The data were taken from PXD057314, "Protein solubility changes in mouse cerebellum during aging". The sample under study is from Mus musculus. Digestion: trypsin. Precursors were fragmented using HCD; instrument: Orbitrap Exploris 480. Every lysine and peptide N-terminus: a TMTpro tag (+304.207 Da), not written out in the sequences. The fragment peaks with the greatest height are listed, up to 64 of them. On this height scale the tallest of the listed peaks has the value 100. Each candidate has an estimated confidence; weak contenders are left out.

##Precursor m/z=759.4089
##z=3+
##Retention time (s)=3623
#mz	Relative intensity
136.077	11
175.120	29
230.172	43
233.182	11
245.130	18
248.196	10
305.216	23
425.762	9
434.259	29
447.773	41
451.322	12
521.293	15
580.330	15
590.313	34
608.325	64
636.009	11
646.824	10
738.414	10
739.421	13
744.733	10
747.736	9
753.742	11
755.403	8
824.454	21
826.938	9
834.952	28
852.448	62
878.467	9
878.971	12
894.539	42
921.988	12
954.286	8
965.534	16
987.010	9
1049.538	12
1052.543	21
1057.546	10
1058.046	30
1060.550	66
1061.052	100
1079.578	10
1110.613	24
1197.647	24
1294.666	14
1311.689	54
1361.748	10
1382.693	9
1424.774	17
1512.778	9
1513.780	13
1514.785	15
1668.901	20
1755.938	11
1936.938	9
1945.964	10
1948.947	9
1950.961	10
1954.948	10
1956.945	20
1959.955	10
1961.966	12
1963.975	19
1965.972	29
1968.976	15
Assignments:
y1 175.120
y5 894.539
y5^2 447.773
y7 1110.613
y8 1197.647
y9 1311.689
y10 1424.774
y12 1668.901
y12^2 834.952
y13 1755.938
y13^2 878.467
y14^2 921.988
b1 434.259
b2 521.293
b3 608.325
b5 852.448
b6 965.534
b7 1079.578
b10 1382.693
y9-NH3 1294.666
b3-H2O 590.313
a3 580.330
a5 824.454
p-NH3^3 753.742
int(PF) 245.130
cleaved tag 305.216
y13^2 13C 878.971
Likeliest peptide: ESSPFINSTDTEKGR
Assignment confidence: very high
Formula: C85[13C]14H160N22[15N]4O34 | Error: +4.7 ppm | Share of listed intensity explained: 51% | Bonds covered: 9 of 14 | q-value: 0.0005 | From protein: Solute carrier family 12 member 5 (Slc12a5, Q91V14) | Stretches of unproven order: P4-F5, T9-D10, T11-G14